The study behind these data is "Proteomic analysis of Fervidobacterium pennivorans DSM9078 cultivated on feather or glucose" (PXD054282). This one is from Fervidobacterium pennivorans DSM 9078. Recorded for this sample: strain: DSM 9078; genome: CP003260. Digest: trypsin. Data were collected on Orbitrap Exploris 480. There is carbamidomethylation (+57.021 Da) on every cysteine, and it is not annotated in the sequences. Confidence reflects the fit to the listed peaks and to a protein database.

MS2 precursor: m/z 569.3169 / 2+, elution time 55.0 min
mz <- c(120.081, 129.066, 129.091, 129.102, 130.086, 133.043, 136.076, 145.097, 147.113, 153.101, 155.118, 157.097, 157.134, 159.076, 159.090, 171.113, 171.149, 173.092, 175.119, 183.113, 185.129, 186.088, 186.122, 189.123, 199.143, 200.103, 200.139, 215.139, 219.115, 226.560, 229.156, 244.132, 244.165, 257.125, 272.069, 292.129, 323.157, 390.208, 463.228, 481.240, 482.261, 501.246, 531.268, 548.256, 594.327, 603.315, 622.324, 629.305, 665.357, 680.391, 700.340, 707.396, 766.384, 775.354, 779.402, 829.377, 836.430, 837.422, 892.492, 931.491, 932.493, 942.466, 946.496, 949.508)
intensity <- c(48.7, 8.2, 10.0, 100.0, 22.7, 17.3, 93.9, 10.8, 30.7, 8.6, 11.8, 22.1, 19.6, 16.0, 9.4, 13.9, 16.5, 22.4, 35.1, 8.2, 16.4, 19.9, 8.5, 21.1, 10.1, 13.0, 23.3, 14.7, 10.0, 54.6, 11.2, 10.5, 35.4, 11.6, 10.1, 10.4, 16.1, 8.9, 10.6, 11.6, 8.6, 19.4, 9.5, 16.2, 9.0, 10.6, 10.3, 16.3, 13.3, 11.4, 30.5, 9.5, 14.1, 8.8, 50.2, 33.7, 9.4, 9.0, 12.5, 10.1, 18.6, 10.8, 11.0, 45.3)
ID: LEHTIANLGVA
How sure: 99%
Calculated mass: 1136.6190 Da
Error: +0.2 ppm
Matched intensity: 19%
Cleavages seen: 6 of 10
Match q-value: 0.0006
Observed mass: 1136.619 Da
Termini: one end was not made by the enzyme
Stretches of unproven order: L1-T4, V10-A11
Marked peaks:
171.113,y2-H2O
189.123,y2
215.139,a2
390.208,b7^2
463.228,b4-H2O
481.240,b4
594.327,b5
665.357,b6
779.402,b7
892.492,b8
931.491,b9-H2O
932.493,b9-NH3
949.508,b9